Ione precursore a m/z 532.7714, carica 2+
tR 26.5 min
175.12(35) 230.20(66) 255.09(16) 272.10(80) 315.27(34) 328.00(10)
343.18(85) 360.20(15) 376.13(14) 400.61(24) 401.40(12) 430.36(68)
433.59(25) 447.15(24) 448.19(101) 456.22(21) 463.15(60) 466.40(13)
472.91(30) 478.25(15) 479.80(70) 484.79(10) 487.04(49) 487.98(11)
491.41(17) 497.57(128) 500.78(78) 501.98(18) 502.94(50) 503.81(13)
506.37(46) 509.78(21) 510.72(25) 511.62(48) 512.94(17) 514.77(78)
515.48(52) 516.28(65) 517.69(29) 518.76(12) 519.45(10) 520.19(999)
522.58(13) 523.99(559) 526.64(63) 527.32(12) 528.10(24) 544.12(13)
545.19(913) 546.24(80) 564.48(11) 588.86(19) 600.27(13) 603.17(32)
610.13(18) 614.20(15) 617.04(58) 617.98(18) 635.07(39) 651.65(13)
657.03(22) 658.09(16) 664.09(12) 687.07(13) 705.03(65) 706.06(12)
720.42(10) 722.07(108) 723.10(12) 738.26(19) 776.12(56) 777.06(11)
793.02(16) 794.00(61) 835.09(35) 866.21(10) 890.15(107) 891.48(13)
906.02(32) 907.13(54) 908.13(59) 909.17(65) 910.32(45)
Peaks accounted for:
  175.12 y(1)
  520.19 y(4)
  635.07 y(5)
  722.07 y(6)
  343.18 b(1)
  545.19 b(3)
  776.12 b(5)
  890.15 b(6)
  272.10 y(2)-17
  528.10 b(3)-17
  523.99 p-18^2
  546.24 b(3) M+1
  723.10 y(6) M+1
  777.06 b(5) M+1
Proposed peptide: [TMT6plex]-LSN[Deamidated]C[Carbamidomethyl]ANR (high)
Modified residues: a TMT 6/10/11-plex tag on the N-terminus, deamidation on N3 and carbamidomethylation on C4; Theoretical neutral mass: 1063.5283 Da; Precursor mass error: -0.1 ppm; Bonds covered: 5 of 6; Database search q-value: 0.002; Protein match: Protein O-GlcNAcase (Oga, Q9EQQ9); Protein's organism: Mus musculus

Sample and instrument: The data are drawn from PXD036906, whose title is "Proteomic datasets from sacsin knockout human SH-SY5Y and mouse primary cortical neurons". Species of origin: Mus musculus. Proteolytic enzyme: trypsin. Fragmentation technique: CID. Fragments were measured at unit resolution, so match them within 0.5 m/z.